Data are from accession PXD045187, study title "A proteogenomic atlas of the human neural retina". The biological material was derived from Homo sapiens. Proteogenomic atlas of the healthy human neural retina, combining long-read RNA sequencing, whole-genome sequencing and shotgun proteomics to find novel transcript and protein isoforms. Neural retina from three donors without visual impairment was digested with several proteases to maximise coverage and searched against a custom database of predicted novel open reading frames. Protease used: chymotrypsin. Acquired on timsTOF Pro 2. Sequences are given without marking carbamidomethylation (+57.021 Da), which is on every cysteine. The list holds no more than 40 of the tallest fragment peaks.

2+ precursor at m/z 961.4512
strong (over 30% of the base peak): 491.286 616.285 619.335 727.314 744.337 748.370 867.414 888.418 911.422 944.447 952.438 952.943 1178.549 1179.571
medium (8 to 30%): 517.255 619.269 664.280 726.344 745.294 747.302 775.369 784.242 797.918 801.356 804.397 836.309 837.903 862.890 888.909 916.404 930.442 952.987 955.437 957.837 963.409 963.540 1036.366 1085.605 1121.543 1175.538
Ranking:
- TSQNNAQGPLYEQRSTQ | 0.99
Formula: C78H124N26O31
Calculated monoisotopic mass: 1920.8926 Da
Error: -2.5 ppm
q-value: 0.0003
Protein's organism: Homo sapiens
Measured neutral mass: 1920.888 Da
Cleavage: one end was not made by the enzyme
Stretches of unproven order: T1-S2, Q3-A6, P9-L10, Q13-S15
Matched peaks: 616.285 -> b6, 619.335 -> y5, 726.344 -> b7-H2O, 727.314 -> b7-NH3, 744.337 -> b7, 748.370 -> y6, 801.356 -> b8, 837.903 -> b15++, 867.414 -> y15++, 888.418 -> b16++, 888.909 -> b16++ iso1, 911.422 -> y7, 952.438 -> prec-H2O++, 952.943 -> prec-NH3++, 1121.543 -> y9, 1178.549 -> y10, 1179.571 -> y10 iso1